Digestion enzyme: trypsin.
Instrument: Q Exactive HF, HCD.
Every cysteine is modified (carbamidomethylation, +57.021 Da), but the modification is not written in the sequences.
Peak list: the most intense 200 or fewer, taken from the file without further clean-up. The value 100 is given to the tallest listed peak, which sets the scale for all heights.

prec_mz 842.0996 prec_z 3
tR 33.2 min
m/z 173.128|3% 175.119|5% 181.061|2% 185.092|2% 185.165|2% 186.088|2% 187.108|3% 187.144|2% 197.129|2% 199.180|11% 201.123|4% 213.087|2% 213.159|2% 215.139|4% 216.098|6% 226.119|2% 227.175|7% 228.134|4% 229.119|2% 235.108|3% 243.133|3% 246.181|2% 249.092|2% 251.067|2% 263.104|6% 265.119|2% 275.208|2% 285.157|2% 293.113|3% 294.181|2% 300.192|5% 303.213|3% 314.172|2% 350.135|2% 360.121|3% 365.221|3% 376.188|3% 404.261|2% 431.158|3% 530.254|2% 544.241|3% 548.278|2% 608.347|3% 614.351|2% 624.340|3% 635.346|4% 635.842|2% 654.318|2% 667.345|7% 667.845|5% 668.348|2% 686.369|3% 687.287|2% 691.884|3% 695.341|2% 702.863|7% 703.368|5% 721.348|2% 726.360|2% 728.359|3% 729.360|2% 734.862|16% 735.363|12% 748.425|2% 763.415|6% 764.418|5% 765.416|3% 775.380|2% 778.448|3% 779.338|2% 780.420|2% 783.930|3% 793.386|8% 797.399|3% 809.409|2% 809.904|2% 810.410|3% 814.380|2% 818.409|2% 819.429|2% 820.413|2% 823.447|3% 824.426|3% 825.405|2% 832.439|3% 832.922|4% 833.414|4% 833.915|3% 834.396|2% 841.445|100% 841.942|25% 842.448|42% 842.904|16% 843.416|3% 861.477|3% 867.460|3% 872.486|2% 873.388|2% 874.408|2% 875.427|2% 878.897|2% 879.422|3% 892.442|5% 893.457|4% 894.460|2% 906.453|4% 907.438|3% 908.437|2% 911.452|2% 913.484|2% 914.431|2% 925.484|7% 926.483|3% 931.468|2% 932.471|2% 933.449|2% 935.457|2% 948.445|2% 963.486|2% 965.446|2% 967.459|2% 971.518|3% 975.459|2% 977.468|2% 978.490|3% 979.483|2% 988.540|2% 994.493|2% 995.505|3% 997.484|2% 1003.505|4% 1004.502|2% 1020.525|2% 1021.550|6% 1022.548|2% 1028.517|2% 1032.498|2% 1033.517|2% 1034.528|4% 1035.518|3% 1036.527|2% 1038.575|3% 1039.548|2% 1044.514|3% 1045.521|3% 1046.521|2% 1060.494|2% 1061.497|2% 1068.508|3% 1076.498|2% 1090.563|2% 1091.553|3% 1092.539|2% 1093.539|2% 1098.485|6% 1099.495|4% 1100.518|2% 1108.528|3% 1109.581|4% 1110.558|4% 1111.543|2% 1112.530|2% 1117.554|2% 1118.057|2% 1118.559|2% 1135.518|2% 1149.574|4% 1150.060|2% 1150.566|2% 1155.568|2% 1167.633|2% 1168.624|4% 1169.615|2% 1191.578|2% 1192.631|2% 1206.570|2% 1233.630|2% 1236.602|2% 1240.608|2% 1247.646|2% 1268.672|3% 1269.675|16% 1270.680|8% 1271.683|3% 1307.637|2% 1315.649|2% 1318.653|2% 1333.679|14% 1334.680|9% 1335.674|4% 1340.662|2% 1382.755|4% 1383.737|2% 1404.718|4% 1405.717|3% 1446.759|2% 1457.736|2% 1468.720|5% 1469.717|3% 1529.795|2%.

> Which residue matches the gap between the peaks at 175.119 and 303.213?
The peaks are 128.094 apart, matching lysine (K) with residue mass 128.095.

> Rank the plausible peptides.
{"ILYEGQNIM[Oxidation]IPTM[Oxidation]ENLEVTKR": "99%"}

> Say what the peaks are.
1269.675: y11-CH4SO | 1333.679: y11 | 199.180: a2 | 1334.680: y11 isotope | 1270.680: y11-CH4SO isotope | 667.345: y11^2 | 227.175: b2 | 175.119: y1 | 667.845: y11^2 isotope | 1382.755: y12-CH4SO | 635.346: y11-CH4SO^2 | 1335.674: y11 2nd isotope | 1003.505: y17^2 | 797.399: y13^2 | 1271.683: y11-CH4SO 2nd isotope | 971.518: y8-NH3 | 303.213: y2 | 668.348: y11^2 2nd isotope | 1117.554: y9-H2O | 988.540: y8 | 818.409: b7 | 1061.497: b9-NH3 | 1446.759: y12 | 1118.559: y9-H2O isotope | 404.261: y3 | 913.484: b8-H2O | 1529.795: y13-CH4SO | 635.842: y11-CH4SO^2 isotope | 1315.649: y11-H2O | 994.493: y17-H2O^2

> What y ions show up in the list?
y1, y2, y3, y8, y11, y12, y13 and y17.

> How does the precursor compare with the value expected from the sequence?
The m/z should be 842.0977 in theory, so the error is +2.2 ppm.

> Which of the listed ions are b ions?
b2 and b7.